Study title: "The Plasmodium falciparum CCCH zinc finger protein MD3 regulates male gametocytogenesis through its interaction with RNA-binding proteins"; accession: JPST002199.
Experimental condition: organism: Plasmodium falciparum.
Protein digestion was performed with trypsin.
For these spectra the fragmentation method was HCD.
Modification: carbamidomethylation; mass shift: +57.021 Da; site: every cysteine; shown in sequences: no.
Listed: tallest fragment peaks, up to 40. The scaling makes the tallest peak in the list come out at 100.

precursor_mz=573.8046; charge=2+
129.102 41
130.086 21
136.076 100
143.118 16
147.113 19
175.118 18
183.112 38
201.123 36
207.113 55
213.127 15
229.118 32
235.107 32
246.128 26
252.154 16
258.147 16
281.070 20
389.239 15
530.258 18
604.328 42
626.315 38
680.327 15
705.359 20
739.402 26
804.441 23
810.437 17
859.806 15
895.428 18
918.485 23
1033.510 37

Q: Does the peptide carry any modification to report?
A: Nope.

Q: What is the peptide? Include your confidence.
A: LDNSINTLEK
Chance of being right: 0.99

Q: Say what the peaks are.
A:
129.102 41 y1-H2O+
130.086 21 y1-NH3+
136.076 100 unassigned
143.118 16 unassigned
147.113 19 y1+
175.118 18 unassigned
183.112 38 unassigned
201.123 36 a2+
207.113 55 unassigned
213.127 15 unassigned
229.118 32 b2+
235.107 32 unassigned
246.128 26 unassigned
252.154 16 unassigned
258.147 16 y2-H2O+
281.070 20 unassigned
389.239 15 y3+
530.258 18 unassigned
604.328 42 y5+
626.315 38 unassigned
680.327 15 unassigned
705.359 20 unassigned
739.402 26 unassigned
804.441 23 y7+
810.437 17 unassigned
859.806 15 unassigned
895.428 18 unassigned
918.485 23 y8+
1033.510 37 y9+

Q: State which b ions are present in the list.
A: b2.

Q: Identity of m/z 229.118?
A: The peak at m/z 229.118 is assigned to b2+, which represents the first 2 residues (LD), charge 1+.

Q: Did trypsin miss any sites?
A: Missed cleavages: none.